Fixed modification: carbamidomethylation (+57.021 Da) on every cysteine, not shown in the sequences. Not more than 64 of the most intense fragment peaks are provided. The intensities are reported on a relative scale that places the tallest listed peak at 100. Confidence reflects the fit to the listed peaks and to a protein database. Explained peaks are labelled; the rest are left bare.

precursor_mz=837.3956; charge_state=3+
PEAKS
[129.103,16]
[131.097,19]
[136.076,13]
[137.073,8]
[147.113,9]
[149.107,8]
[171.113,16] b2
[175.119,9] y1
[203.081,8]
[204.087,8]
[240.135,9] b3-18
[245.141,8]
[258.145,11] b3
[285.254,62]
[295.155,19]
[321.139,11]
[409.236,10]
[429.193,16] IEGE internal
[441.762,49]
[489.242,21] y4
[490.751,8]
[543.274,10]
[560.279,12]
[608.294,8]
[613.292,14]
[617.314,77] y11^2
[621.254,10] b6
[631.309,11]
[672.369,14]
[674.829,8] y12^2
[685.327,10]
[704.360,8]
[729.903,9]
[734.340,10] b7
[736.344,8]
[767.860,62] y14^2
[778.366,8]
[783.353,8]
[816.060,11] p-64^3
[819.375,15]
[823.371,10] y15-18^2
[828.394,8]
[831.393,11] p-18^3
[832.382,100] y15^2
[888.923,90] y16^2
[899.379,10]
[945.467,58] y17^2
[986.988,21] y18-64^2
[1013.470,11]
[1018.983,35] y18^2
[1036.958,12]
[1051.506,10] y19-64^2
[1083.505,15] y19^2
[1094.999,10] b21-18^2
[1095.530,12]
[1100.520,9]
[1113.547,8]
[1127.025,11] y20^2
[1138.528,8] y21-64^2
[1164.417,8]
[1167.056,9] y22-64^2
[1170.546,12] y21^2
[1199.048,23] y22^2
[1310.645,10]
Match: IGSSEM[Oxidation]LIEGEDVRVSSTDANER
Certainty: firm, 99%
Elemental formula: C100H168N30O43S | Backbone bonds with an ion: 13 of 22 | Order taken from the database: G10-E11, V13-D19, A20-E22

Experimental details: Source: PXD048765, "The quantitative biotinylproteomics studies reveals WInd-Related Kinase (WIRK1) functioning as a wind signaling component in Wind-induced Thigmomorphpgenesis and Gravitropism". Organism(s): Arabidopsis thaliana. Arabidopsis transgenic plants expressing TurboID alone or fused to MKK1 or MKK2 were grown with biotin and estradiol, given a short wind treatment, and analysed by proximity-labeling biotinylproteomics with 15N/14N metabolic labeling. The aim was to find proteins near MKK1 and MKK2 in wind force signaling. Note that the instrument was Orbitrap Fusion Lumos.